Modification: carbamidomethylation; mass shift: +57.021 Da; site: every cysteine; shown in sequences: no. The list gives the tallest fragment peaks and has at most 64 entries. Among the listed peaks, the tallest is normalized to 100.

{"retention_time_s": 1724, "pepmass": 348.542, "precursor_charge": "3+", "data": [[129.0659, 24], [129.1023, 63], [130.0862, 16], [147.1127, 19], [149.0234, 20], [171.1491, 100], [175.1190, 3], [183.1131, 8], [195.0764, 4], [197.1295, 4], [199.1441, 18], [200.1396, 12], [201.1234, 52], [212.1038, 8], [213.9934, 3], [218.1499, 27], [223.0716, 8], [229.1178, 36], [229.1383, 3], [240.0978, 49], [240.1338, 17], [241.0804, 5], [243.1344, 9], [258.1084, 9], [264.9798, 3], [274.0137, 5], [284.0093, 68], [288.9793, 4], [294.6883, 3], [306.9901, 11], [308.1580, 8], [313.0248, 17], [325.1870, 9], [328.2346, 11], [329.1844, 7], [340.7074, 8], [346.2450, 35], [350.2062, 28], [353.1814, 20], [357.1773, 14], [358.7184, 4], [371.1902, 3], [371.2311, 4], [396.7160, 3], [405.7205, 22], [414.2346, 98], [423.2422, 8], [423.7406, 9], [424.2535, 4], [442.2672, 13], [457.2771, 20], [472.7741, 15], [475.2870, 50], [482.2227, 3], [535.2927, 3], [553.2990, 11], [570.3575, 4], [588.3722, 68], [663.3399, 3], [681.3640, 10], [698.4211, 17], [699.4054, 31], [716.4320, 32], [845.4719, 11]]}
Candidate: VVEQLEKAK, firm
Modified residues: none
Calculated mass: 1042.6023 Da
Intensity explained: 75%
Backbone bonds with an ion: 8 of 8
Neutral mass: 1042.604 Da
Assigned peaks:
m/z 171.15: a2
m/z 414.23: y7-H2O^2+
m/z 588.37: y5
m/z 129.10: y1-H2O
m/z 201.12: y2-NH3
m/z 475.29: y4
m/z 240.10: EQ-H2O internal
m/z 229.12: VE internal
m/z 346.25: y3
m/z 716.43: y6
m/z 699.41: y6-NH3
m/z 350.21: y6-NH3^2+
m/z 218.15: y2
m/z 353.18: EQL-H2O internal
m/z 457.28: y4-H2O
m/z 147.11: y1
m/z 199.14: b2
m/z 698.42: y6-H2O
m/z 130.09: y1-NH3
m/z 472.77: y8^2+
m/z 357.18: VEQ internal
m/z 442.27: LEKA internal
m/z 200.14: y2-H2O
m/z 328.23: y3-H2O
m/z 845.47: y7
m/z 243.13: LE internal
m/z 258.11: EQ internal
m/z 423.24: y7^2+
m/z 329.18: EKA internal
m/z 358.72: y6^2+
m/z 570.36: y5-H2O
m/z 371.23: LEK internal
m/z 371.19: EQL internal
m/z 294.69: y5^2+

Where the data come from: Sample species: Homo sapiens. Proteins were cut into peptides with trypsin. These are HCD spectra.